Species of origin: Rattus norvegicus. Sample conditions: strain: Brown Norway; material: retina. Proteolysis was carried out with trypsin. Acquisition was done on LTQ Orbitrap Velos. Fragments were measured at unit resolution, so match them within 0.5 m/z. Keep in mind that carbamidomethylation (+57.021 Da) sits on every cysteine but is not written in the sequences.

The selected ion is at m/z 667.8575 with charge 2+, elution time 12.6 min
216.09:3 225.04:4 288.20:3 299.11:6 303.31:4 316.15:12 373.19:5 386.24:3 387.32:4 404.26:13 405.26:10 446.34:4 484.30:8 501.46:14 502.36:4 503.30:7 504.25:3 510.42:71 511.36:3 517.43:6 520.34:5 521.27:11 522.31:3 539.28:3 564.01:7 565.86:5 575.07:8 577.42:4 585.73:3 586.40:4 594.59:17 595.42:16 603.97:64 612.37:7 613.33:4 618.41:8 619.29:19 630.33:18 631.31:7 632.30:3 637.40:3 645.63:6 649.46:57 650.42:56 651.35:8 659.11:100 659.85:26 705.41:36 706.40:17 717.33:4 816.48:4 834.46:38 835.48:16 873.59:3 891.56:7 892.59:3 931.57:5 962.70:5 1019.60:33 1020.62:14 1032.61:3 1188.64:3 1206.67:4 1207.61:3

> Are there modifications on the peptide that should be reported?
The answer is no.

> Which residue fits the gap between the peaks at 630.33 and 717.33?
Taking the difference yields 87.00, in agreement with serine (S), residue mass 87.03.

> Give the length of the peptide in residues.
Number of residues: 11.

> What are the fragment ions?
303.31: y_2 +RK | 404.26: y_3 +T | 517.43: y_4 +I | 618.41: y_5 +T | 705.41: y_6 +S | 834.46: y_7 +E | 962.70: y_8 +K | 1019.60: y_9 +G | 510.42: y_9++ | 575.07: y_10++ +E | 316.15: b_2 +WE | 373.19: b_3 +G | 630.33: b_5 +KE | 717.33: b_6 +S | 931.57: b_8 +TI | 1032.61: b_9 +T | 1188.64: b_10 +R | 386.24: y_3-H2O | 387.32: y_3-NH3 | 816.48: y_7-H2O | 484.30: b_4-NH3 | 612.37: b_5-H2O | 288.20: a_2 | 659.11: precursor-H2O++ | 631.31: b_5 isotope | 706.40: y_6 isotope | 835.48: y_7 isotope | 1020.62: y_9 isotope

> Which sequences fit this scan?
WEGKESTITRK (99%)

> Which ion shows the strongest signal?
m/z 659.11 is labelled precursor-H2O++, which refers to the whole peptide after loss of water.

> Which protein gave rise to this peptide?
Fatty acid-binding protein 5 (Fabp5, P55053), residues 100 to 110.

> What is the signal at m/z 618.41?
Peak at m/z 618.41, assigned y_5: the last 5 residues (TITRK), charge 1+.

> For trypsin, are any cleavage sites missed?
It contains 2, located after K4 and R10.